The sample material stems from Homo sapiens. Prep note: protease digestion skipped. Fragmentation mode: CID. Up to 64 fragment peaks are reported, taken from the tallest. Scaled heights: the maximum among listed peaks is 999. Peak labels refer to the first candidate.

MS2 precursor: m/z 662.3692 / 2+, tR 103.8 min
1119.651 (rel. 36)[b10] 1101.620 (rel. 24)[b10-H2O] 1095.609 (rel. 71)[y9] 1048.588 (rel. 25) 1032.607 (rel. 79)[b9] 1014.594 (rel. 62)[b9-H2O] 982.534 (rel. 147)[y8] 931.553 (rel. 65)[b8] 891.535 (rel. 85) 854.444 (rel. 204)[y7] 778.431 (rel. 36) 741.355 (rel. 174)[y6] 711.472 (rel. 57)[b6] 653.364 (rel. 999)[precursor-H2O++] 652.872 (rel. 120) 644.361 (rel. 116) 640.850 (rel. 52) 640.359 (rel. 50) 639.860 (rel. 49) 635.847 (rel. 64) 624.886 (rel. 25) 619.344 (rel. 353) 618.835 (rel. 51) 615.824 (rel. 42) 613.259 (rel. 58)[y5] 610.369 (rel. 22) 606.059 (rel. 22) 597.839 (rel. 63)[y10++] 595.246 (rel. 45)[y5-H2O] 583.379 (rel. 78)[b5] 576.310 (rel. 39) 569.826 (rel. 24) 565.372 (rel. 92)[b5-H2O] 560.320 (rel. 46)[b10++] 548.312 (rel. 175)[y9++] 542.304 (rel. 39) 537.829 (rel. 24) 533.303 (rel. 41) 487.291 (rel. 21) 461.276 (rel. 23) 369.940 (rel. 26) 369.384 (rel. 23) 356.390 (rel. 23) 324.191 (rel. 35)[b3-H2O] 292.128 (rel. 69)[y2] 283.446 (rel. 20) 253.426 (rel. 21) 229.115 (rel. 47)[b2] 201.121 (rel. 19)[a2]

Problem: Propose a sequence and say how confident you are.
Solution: EVIKLKGYTSW
P(correct): 99%
Alternative assignments: none found

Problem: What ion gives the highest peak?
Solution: m/z 653.364 is labelled precursor-H2O++, which refers to the whole peptide after loss of water.

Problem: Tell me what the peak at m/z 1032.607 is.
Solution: The peak at m/z 1032.607 is b9: the first 9 residues (EVIKLKGYT), charge 1+.